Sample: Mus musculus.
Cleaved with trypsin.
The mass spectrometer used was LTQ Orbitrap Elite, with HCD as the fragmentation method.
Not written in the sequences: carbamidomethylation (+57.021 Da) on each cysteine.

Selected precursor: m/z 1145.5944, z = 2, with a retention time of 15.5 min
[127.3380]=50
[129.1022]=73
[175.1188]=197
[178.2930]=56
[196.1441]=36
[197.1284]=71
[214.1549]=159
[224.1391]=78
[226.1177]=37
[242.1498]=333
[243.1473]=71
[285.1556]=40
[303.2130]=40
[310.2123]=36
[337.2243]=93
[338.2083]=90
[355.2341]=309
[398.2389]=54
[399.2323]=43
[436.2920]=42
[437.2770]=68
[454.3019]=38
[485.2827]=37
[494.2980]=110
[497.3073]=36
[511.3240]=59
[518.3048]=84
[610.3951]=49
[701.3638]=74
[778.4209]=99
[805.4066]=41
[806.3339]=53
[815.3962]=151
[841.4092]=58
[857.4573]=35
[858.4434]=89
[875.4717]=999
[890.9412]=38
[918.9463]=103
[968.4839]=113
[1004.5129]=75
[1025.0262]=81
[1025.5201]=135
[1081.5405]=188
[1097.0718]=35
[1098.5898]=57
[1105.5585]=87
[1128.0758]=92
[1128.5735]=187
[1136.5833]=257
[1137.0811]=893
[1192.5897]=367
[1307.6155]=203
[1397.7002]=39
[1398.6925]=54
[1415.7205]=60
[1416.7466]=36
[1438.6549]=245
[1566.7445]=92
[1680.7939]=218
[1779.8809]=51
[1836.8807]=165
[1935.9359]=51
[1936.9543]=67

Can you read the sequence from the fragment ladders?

With m/z 1145.5944 and charge 2+, the precursor has a neutral mass of 2289.174 Da.

For the y series, read from the C-terminus and start from water plus a proton (19.018):
y1 175.1188: +156.1010 = R
y2 303.2130: +128.0942 = K
y4 518.3048: +215.0918 = possibly N + T, or Q + S (order not shown)
y6 778.4209: +260.1161 = possibly L/I + M(+15.99), or P + Y (order not shown)
y7 875.4717: +97.0508 = P
y8 1004.5129: +129.0412 = E
y9 1105.5585: +101.0456 = T
y10 1192.5897: +87.0312 = S
y11 1307.6155: +115.0258 = D
y12 1438.6549: +131.0394 = M
y13 1566.7445: +128.0896 = K
y14 1680.7939: +114.0494 = N
y15 1779.8809: +99.0870 = V
Gap between the last y ion and the whole peptide (MH+): 510.30 = a stretch of undetermined residues

In the b series, reading runs from the N-terminus and begins at a proton (1.007):
b2 242.1498: +241.1425 = possibly L/I + Q (order not shown)
b3 355.2341: +113.0843 = L/I
b4 454.3019: +99.0678 = V
b5 511.3240: +57.0221 = G
b6 610.3951: +99.0711 = V
b(n) 1098.5898: +488.1947 = a stretch of undetermined residues
b(n) 1415.7205: +317.1307 = possibly M + W (order not shown)

Combined: <gap 241.1425>LVGVNKMDSTEP<gap 260.1161><gap 215.0918>KR. These steps give only the mass of each gap. L stands for leucine or isoleucine, which have the same mass.

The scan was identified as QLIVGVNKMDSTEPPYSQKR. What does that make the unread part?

The gap of 241.1425 is QL, calculated 241.143.
The gap of 260.1161 is PY, calculated 260.116.
The gap of 215.0918 is SQ, calculated 215.091.
The peptide's calculated mass is 2289.179 Da.

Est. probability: 0.99
Peak labels: 175.1188: y1; 303.2130: y2; 518.3048: y4; 778.4209: y6; 875.4717: y7; 1004.5129: y8; 1105.5585: y9; 1192.5897: y10; 1307.6155: y11; 1438.6549: y12; 1566.7445: y13; 1680.7939: y14; 1779.8809: y15; 1836.8807: y16; 918.9463: y16^2; 1935.9359: y17; 968.4839: y17^2; 1025.0262: y18^2; 242.1498: b2; 355.2341: b3; 454.3019: b4; 511.3240: b5; 610.3951: b6; 1098.5898: b10; 1415.7205: b13; 805.4066: b15^2; 857.4573: y7-H2O; 858.4434: y7-NH3; 224.1391: b2-H2O; 337.2243: b3-H2O; 338.2083: b3-NH3; 436.2920: b4-H2O; 437.2770: b4-NH3; 494.2980: b5-NH3; 1397.7002: b13-H2O; 1398.6925: b13-NH3; 214.1549: a2; 1136.5833: precursor-H2O^2; 1137.0811: precursor-NH3^2; 399.2323: int GVNK; 701.3638: int PPYSQK; 1025.5201: y18^2 M+1; 1936.9543: y17 M+1